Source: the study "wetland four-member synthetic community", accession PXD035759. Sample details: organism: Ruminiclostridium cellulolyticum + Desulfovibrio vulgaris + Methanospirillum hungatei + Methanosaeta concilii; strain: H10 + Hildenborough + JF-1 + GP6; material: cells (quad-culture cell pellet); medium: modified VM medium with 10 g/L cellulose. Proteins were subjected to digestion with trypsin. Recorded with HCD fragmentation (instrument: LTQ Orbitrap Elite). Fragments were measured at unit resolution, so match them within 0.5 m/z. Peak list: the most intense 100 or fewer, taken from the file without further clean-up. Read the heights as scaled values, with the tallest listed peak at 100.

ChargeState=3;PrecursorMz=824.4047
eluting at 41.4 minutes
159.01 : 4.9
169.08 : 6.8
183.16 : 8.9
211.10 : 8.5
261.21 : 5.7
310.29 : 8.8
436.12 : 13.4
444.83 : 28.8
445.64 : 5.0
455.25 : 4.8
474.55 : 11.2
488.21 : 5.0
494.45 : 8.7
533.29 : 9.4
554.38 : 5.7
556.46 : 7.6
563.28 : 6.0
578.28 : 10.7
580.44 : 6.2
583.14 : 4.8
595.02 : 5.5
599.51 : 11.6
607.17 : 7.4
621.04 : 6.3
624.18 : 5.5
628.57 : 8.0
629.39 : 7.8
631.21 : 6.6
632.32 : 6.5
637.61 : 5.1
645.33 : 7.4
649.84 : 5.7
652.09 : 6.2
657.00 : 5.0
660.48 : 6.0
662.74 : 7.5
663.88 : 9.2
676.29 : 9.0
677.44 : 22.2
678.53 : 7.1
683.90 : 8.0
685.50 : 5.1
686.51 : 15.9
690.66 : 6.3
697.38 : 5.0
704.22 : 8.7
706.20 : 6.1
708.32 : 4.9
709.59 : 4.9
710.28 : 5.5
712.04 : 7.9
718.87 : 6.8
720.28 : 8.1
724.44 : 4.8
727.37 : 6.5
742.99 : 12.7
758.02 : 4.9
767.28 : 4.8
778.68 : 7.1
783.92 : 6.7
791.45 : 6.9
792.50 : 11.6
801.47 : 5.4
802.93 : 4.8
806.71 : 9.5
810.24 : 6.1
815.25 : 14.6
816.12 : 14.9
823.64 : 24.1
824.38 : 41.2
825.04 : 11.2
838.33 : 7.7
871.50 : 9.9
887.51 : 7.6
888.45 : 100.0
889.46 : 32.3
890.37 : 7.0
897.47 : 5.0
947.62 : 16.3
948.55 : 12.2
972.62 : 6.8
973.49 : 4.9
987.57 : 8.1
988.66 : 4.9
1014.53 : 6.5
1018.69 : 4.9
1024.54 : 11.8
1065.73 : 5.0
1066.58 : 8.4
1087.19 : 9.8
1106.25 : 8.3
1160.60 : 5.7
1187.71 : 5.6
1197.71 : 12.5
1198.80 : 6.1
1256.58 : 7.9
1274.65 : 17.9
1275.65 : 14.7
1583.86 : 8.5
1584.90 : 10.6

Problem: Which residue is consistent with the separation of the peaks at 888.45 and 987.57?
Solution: Here the gap is 99.12, a match for valine (V) with its residue mass of 99.07.

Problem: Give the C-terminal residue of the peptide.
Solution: The residue is arginine (R).

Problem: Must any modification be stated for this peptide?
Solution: Modifications to report: none.

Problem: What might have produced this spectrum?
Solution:
1. MIHPVPYGEYSPLVPNTTDANR (firm)

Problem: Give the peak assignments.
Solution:
y6 677.44
y7 791.45
y8 888.45
y8 2+ 444.83
y9 987.57
y9 2+ 494.45
y11 1197.71
y11 2+ 599.51
y13 2+ 724.44
y17 2+ 947.62
b5 578.28
b7 838.33
b9 1024.54
b10 1187.71
b11 1274.65
b12 2+ 686.51
b13 2+ 742.99
b14 1583.86
b14 2+ 792.50
y8-NH3 871.50
b11-H2O 1256.58
y6 M+1 678.53
y8 M+1 889.46
y9 M+1 988.66
y11 M+1 1198.80
b11 M+1 1275.65

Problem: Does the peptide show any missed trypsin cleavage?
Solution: Missed sites: 0.

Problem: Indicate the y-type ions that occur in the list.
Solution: y6, y7, y8, y9, y11, y13 and y17.